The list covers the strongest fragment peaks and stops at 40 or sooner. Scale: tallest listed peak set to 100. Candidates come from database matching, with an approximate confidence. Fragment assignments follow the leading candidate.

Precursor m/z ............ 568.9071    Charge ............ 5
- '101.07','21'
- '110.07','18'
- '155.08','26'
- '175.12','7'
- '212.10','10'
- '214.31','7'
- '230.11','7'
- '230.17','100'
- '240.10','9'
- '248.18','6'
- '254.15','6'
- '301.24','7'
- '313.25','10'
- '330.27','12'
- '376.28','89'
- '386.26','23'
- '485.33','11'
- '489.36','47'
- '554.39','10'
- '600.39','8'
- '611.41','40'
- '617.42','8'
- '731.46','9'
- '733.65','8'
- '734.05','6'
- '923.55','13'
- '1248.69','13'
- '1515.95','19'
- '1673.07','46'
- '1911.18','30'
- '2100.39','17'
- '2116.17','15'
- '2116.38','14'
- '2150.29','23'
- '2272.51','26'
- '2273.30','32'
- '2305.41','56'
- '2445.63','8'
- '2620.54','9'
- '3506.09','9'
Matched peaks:
376.28	y1
489.36	y2
617.42	y3
731.46	y4
155.08	b2
254.15	b3
611.41	b4
923.55	b8
1248.69	b13
600.39	y3-NH3
212.10	int GGP
554.39	int PVK[TMT6plex]
101.07	immonium Q
230.17	tag ion
Best candidate: GPVK[TMT6plex]PTGGPGGGGTQTQQQM[Oxidation]NQLK[TMT6plex]
Est. probability: 0.85
Next best: GPVK[TMT6plex]PTGGP[Oxidation]GGGGTQTQQQMNQLK[TMT6plex] 0.05
Calculated monoisotopic mass: 2839.5016 Da
Error: -0.9 ppm
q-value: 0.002
From protein: Probable ATP-dependent RNA helicase DDX6 (DDX6, P26196)
Residues: 23-46
Taxon: Homo sapiens
Neutral mass: 2839.499 Da
Residues whose order the peaks leave open: G1-P2, P5-G8, P9-G13, T14-M20

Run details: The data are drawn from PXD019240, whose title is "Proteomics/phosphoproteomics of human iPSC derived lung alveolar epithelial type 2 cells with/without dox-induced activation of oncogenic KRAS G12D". The sample was obtained from Homo sapiens. Conditions of this sample: strain: iPSC line with NKX2-1 GFP and SFTPC tdTomato reporters; material: iPSC-derived alveolar epithelial type 2 cells; genotype: doxycycline-inducible KRAS G12D in AAVS1; extract: whole proteome; tmt mix: doxycycline vs vehicle. The proteins were cleaved with trypsin. Mass spectrometer used: Q Exactive HF-X. Charge deconvolution was applied to those fragments whose charge was readable.